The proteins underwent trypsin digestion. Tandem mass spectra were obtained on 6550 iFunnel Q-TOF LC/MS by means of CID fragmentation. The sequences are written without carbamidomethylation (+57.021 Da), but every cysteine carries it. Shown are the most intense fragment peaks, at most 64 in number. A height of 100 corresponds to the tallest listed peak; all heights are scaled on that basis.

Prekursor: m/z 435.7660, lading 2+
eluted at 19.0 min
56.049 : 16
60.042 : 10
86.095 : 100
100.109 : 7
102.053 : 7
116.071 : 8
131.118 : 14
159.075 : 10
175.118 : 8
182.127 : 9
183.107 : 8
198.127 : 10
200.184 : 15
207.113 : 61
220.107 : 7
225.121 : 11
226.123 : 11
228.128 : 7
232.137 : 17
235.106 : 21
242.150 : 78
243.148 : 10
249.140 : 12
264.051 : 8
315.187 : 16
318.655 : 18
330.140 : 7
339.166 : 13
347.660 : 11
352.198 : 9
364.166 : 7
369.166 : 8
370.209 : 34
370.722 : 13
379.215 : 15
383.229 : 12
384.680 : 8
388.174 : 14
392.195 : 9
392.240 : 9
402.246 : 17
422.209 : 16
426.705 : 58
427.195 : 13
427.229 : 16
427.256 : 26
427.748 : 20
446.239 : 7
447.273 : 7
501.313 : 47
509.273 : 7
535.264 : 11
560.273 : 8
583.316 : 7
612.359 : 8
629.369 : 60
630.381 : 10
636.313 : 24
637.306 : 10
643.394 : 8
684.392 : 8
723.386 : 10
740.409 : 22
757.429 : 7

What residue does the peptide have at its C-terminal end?
The residue is arginine (R).

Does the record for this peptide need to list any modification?
No reportable modification.

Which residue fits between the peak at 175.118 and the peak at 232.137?
Peak-to-peak difference 57.019; matches glycine (G), residue mass 57.021.

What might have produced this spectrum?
{"IQQVAVGR": 0.90}

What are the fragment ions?
175.12 is y1; 232.14 is y2; 402.25 is y4; 501.31 is y5; 629.37 is y6; 315.19 is y6 2+; 757.43 is y7; 379.22 is y7 2+; 242.15 is b2; 370.21 is b3; 740.41 is y7-NH3; 225.12 is b2-NH3; 352.20 is b3-H2O; 427.26 is parent-NH3 2+; 427.23 is int. QQVA; 86.10 is immonium L/I

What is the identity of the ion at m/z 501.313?
mz=501.313; ion=y5; description=the last 5 residues (VAVGR), charge 1+

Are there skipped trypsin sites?
None were missed.